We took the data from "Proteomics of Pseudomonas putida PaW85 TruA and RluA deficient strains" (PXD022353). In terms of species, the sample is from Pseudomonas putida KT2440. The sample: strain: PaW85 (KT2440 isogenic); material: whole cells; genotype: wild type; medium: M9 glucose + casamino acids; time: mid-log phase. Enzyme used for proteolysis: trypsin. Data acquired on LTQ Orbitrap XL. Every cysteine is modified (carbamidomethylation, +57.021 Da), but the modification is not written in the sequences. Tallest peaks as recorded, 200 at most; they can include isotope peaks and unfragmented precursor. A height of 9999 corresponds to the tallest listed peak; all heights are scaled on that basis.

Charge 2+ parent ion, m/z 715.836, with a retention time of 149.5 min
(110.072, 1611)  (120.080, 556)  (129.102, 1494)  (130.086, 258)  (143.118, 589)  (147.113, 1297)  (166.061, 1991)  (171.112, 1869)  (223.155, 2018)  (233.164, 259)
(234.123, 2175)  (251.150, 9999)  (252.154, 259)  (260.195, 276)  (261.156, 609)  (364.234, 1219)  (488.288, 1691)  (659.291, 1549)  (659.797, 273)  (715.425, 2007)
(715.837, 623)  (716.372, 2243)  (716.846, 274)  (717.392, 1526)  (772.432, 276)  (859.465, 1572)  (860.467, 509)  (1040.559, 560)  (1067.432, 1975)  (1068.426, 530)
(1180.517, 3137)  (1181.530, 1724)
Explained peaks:
110.072	immonium H
129.102	y1-H2O
130.086	y1-NH3
147.113	y1
223.155	a2
251.150	b2
252.154	b2 13C
260.195	y2
364.234	b3
659.291	y11^2
659.797	y11^2 13C
715.837	parent^2
1067.432	y9
1068.426	y9 13C
1180.517	y10
1181.530	y10 13C
What it could be:
  LHIDADMMDEIK, probability 90%
Molecular formula: C60H99N15O21S2
Monoisotopic mass: 1429.6581 Da
Share of listed intensity explained: 60%
Backbone bonds with an ion: 5 of 11
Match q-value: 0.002
Observed mass: 1429.657 Da
Order not fixed by the main ion series: D4-E10